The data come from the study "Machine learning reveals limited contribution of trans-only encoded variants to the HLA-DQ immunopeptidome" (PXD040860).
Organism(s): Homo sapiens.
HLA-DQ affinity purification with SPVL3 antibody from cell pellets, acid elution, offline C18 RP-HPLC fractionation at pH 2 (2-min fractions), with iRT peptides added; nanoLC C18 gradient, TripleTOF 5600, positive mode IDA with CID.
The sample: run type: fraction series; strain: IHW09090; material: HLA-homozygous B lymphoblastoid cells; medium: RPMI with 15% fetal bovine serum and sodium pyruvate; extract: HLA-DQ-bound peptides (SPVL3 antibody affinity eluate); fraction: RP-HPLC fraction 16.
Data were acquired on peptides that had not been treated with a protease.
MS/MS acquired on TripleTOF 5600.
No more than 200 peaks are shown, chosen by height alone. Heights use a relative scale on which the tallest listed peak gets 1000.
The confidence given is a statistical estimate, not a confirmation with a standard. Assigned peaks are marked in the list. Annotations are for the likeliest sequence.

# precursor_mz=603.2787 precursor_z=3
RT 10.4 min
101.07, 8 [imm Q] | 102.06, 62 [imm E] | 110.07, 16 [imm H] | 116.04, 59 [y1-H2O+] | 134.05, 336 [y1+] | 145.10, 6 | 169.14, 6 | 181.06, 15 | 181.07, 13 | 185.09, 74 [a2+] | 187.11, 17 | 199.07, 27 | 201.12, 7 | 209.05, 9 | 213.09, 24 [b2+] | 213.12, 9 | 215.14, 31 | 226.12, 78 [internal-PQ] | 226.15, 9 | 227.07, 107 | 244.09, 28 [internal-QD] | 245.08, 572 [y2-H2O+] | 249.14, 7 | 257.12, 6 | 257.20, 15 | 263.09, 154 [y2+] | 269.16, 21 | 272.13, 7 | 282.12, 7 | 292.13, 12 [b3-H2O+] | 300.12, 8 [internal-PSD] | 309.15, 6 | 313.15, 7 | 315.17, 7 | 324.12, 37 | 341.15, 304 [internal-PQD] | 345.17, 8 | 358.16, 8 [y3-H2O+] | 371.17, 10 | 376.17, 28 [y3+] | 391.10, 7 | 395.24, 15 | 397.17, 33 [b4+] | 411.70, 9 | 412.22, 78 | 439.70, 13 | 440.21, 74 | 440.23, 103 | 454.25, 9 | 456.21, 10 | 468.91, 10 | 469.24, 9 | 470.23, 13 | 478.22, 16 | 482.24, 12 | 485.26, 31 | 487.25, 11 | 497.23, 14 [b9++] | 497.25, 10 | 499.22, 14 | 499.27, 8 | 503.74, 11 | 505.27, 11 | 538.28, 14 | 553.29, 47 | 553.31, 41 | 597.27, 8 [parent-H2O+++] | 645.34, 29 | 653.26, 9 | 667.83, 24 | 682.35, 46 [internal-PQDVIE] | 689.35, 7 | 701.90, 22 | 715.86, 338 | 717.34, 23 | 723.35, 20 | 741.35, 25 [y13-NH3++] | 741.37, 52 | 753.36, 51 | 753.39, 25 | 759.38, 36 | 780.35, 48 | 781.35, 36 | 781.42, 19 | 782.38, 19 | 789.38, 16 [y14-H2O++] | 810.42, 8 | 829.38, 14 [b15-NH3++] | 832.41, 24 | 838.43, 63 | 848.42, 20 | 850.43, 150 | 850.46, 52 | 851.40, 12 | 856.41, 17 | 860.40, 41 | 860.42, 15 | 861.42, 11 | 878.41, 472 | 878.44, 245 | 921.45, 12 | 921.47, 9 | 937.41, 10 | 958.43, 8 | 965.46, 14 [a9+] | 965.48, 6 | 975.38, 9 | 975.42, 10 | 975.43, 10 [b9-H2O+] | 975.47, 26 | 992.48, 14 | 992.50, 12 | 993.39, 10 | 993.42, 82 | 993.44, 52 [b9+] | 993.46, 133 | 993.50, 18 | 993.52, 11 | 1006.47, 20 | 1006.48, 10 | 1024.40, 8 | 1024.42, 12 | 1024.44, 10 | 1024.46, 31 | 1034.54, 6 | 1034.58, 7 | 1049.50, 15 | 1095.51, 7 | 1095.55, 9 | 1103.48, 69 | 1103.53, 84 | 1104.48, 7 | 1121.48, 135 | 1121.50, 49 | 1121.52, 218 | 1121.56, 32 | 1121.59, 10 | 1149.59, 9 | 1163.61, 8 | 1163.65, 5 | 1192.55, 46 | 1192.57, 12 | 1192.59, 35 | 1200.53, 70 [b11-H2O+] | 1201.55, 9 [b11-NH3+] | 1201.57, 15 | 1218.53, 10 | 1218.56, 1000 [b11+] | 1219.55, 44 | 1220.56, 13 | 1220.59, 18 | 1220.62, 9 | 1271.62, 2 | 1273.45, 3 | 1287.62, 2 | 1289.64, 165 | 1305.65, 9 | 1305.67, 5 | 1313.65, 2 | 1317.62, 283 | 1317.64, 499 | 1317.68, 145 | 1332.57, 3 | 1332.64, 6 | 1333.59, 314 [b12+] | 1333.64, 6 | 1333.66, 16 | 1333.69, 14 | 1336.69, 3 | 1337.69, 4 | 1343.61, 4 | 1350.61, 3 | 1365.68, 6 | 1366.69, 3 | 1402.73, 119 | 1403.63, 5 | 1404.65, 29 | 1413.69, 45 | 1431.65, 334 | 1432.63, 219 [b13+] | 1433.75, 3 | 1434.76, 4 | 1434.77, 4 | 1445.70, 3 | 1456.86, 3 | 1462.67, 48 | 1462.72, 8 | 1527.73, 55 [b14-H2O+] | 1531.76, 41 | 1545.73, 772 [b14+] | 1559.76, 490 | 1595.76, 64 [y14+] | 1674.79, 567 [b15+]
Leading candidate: DPPSDRTSHPQDVIED
Estimated confidence: 98%
Modifications: none
Molecular formula: C74H114N22O31
Mass error: +6.8 ppm
Explained intensity: 44%
Bond coverage: 8 of 15
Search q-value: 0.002
Observed mass: 1806.814 Da